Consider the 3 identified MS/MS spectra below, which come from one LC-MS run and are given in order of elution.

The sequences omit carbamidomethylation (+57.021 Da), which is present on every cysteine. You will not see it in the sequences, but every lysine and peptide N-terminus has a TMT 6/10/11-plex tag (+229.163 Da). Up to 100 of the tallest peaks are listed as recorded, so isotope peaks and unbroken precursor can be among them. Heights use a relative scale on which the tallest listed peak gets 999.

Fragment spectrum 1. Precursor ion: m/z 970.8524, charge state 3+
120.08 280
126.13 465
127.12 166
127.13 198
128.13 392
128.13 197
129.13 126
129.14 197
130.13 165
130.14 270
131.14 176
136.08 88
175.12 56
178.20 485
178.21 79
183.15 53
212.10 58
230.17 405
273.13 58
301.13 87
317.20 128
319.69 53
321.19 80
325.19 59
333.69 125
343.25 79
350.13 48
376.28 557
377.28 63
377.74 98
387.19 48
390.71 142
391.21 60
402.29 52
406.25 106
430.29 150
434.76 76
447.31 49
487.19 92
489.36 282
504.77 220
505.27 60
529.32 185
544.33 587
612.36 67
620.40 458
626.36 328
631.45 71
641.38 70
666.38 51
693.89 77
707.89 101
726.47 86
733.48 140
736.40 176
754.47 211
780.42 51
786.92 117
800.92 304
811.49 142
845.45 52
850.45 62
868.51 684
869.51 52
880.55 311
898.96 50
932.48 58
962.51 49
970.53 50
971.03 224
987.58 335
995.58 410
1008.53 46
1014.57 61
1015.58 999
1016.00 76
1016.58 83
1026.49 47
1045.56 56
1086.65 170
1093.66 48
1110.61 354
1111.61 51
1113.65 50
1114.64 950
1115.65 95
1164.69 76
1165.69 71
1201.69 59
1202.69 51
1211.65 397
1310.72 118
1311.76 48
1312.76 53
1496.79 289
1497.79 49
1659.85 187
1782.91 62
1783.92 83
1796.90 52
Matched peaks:
* 120.08 = imm. F
* 126.13 = reporter ion
* 127.12 = reporter ion
* 127.13 = reporter ion
* 128.13 = reporter ion
* 128.13 = reporter ion
* 129.13 = reporter ion
* 129.14 = reporter ion
* 130.13 = reporter ion
* 130.14 = reporter ion
* 131.14 = reporter ion
* 136.08 = imm. Y
* 212.10 = int. NP
* 230.17 = whole tag
* 273.13 = int. HY-CO
* 301.13 = int. HY
* 317.20 = b1
* 325.19 = int. INP
* 350.13 = int. YGE
* 376.28 = y1
* 377.28 = y1 iso1
* 387.19 = int. GEVT
* 402.29 = a2
* 430.29 = b2
* 487.19 = int. HYGE
* 489.36 = y2
* 544.33 = b3
* 620.40 = y3
* 626.36 = b10++
* 641.38 = b4
* 707.89 = b11++
* 726.47 = a5
* 733.48 = y4
* 736.40 = b12++
* 754.47 = b5
* 800.92 = b13++
* 811.49 = b6
* 850.45 = b14++
* 868.51 = b7
* 869.51 = b7 iso1
* 880.55 = y5
* 898.96 = y13++
* 987.58 = a8
* 995.58 = y6
* 1015.58 = b8
* 1016.00 = b17++
* 1016.58 = b8 iso1
* 1086.65 = a9
* 1110.61 = y7
* 1111.61 = y7 iso1
* 1114.64 = b9
* 1115.65 = b9 iso1
* 1211.65 = y8
* 1310.72 = y9
* 1496.79 = y11
* 1497.79 = y11 iso1
* 1659.85 = y12
* 1783.92 = b15-NH3
* 1796.90 = y13
Proposed peptide: SINPLGGFVHYGEVTN[Deamidated]DFIMLK
Reliability: 99%

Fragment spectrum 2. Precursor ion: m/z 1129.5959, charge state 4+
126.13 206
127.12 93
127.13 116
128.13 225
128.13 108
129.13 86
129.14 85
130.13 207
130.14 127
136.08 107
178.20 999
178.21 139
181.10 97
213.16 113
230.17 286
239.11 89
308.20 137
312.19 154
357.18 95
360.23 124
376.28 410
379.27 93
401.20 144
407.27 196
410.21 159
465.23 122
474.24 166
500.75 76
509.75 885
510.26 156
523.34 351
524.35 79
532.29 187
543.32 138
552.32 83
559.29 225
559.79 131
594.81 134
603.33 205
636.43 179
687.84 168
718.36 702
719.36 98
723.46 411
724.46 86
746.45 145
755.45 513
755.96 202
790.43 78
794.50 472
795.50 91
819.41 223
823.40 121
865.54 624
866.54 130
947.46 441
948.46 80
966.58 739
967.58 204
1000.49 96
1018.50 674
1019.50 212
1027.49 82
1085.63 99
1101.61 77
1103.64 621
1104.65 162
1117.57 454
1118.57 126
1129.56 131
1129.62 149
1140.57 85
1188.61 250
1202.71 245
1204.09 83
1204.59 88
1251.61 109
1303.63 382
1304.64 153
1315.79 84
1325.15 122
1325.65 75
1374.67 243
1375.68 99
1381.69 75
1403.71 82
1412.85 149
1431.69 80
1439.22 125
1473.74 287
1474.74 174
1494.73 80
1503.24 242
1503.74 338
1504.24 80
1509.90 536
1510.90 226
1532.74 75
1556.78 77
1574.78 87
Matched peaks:
* 126.13 = reporter ion
* 127.12 = reporter ion
* 127.13 = reporter ion
* 128.13 = reporter ion
* 128.13 = reporter ion
* 129.13 = reporter ion
* 129.14 = reporter ion
* 130.13 = reporter ion
* 130.14 = reporter ion
* 136.08 = imm. Y
* 213.16 = int. LV
* 230.17 = whole tag
* 239.11 = int. HT
* 308.20 = int. PPL
* 357.18 = int. ELN
* 376.28 = y1
* 407.27 = int. PPLV
* 523.34 = y2
* 524.35 = y2 iso1
* 532.29 = b4
* 543.32 = y8-H2O++
* 552.32 = y8++
* 603.33 = b5
* 636.43 = y3
* 718.36 = b6
* 719.36 = b6 iso1
* 723.46 = y4
* 724.46 = y4 iso1
* 746.45 = y12-H2O++
* 755.45 = y12++
* 755.96 = y12++ iso1
* 794.50 = y5
* 795.50 = y5 iso1
* 819.41 = b7
* 865.54 = y6
* 866.54 = y6 iso1
* 947.46 = b8
* 948.46 = b8 iso1
* 966.58 = y7
* 967.58 = y7 iso1
* 1000.49 = b9-H2O
* 1018.50 = b9
* 1019.50 = b9 iso1
* 1085.63 = y8-H2O
* 1103.64 = y8
* 1104.65 = y8 iso1
* 1117.57 = b10
* 1118.57 = b10 iso1
* 1188.61 = b11
* 1202.71 = y9
* 1204.09 = b22++
* 1204.59 = b22++ iso1
* 1303.63 = b12
* 1304.64 = b12 iso1
* 1315.79 = y10
* 1325.15 = b24++
* 1325.65 = b24++ iso1
* 1374.67 = b13
* 1375.68 = b13 iso1
* 1381.69 = b25++
* 1412.85 = y11
* 1473.74 = b14
* 1474.74 = b14 iso1
* 1503.24 = b27++
* 1503.74 = b27++ iso1
* 1504.24 = b27++ iso2
* 1509.90 = y12
* 1510.90 = y12 iso1
* 1556.78 = b15-H2O
* 1574.78 = b15
Proposed peptide: SGSAADTQAVADAVTYQLGFHSIELNEPPLVHTAASLFK via the M+1 peak
Reliability: 90%

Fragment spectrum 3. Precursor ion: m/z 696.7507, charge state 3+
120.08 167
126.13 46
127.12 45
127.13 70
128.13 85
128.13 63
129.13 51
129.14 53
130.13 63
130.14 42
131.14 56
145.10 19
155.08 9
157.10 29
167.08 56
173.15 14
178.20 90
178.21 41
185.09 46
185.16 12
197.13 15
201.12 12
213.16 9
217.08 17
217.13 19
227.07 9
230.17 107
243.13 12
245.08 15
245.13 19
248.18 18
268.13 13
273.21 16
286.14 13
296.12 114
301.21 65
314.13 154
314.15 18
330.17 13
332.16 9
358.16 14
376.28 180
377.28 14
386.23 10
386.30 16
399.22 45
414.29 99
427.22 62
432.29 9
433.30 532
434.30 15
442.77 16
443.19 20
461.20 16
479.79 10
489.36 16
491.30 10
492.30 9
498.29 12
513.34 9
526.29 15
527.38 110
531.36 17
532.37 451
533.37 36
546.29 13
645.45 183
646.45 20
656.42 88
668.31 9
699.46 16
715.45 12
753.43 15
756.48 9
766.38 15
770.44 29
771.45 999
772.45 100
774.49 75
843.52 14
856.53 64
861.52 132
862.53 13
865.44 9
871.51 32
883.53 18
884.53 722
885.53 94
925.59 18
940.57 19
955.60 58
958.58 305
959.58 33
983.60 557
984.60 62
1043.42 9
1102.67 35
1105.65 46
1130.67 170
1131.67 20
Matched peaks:
* 120.08 = imm. F
* 126.13 = reporter ion
* 127.12 = reporter ion
* 127.13 = reporter ion
* 128.13 = reporter ion
* 128.13 = reporter ion
* 129.13 = reporter ion
* 129.14 = reporter ion
* 130.13 = reporter ion
* 130.14 = reporter ion
* 131.14 = reporter ion
* 157.10 = int. VG
* 167.08 = int. PS-H2O
* 185.09 = int. PS
* 185.16 = int. LV-CO
* 213.16 = int. LV
* 217.08 = int. SE
* 217.13 = int. FP-CO
* 227.07 = int. ED-H2O
* 230.17 = whole tag
* 243.13 = int. LE
* 245.08 = int. ED
* 245.13 = int. FP
* 273.21 = a1
* 296.12 = int. PSE-H2O
* 301.21 = b1
* 314.13 = int. PSE
* 314.15 = int. FPS-H2O
* 330.17 = int. SEI
* 332.16 = int. FPS
* 358.16 = int. LED
* 376.28 = y1
* 377.28 = y1 iso1
* 386.30 = a2
* 399.22 = int. EIVG
* 414.29 = b2
* 427.22 = int. PSEI
* 433.30 = y2
* 434.30 = y2 iso1
* 461.20 = int. FPSE
* 479.79 = y7++
* 526.29 = int. PSEIV
* 527.38 = b3
* 532.37 = y3
* 533.37 = y3 iso1
* 645.45 = y4
* 646.45 = y4 iso1
* 656.42 = b4
* 753.43 = b5-H2O
* 756.48 = y5-H2O
* 771.45 = b5
* 772.45 = b5 iso1
* 774.49 = y5
* 843.52 = y6-H2O
* 856.53 = a6
* 861.52 = y6
* 862.53 = y6 iso1
* 884.53 = b6
* 885.53 = b6 iso1
* 940.57 = y7-H2O
* 955.60 = a7
* 958.58 = y7
* 959.58 = y7 iso1
* 983.60 = b7
* 984.60 = b7 iso1
* 1102.67 = a8
* 1105.65 = y8
* 1130.67 = b8
* 1131.67 = b8 iso1
Proposed peptide: AILEDLVFPSEIVGK
Reliability: 99%

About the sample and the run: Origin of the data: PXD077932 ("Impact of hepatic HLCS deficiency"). Sample: Mus musculus. Sample details: run type: fraction series; material: liver; genotype: Hlcs floxed; time: 24 h fasted; tmt mix: eGFP-injected control and iCre-injected Hlcs liver knockout; fraction: 10. enzyme=trypsin. Mass spectrometer Orbitrap Fusion Lumos, fragmentation HCD.